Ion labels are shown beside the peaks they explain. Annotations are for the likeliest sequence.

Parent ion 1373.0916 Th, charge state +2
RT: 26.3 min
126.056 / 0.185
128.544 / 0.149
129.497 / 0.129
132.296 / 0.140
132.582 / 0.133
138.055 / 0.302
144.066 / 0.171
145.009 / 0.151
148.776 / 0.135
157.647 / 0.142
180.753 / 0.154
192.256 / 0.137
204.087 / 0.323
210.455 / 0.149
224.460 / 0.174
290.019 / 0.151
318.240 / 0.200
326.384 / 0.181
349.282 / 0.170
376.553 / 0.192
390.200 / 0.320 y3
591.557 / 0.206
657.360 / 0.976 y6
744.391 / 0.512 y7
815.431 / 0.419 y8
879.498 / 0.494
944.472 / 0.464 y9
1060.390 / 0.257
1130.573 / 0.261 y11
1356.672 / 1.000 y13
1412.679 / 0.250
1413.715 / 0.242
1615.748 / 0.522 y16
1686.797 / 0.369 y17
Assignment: TSDTSYSDMAAGSDPESVEASPAVNEK
ID confidence: 90%
Alternative assignments: n/a
Mass error: +2.9 ppm | Intensity explained: 50% | Bonds covered: 9 of 26 | Protein: Histone-lysine N-methyltransferase SETD5 (SETD5, Q9C0A6) | Position in protein: 11-37 | Precursor neutral mass: 2744.169 Da | Residues whose order the peaks leave open: T1-A10, G12-D14, P15-E16, S17-V18, P22-V24, N25-K27

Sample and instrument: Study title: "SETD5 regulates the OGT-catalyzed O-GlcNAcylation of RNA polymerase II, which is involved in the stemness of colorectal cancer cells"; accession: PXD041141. Taxonomy: Homo sapiens. Sample conditions: strain: HEK293T; material: cells, anti-FLAG immunoprecipitate (SETD5 gel band); genotype: Flag-SETD5 and OGT overexpression; treatment: Thiamet-G (OGA inhibitor); extract: anti-FLAG immunoprecipitation, in-gel tryptic digest. Cleaved with trypsin. Peptides were fragmented with HCD and the spectra were recorded on Orbitrap Fusion Lumos.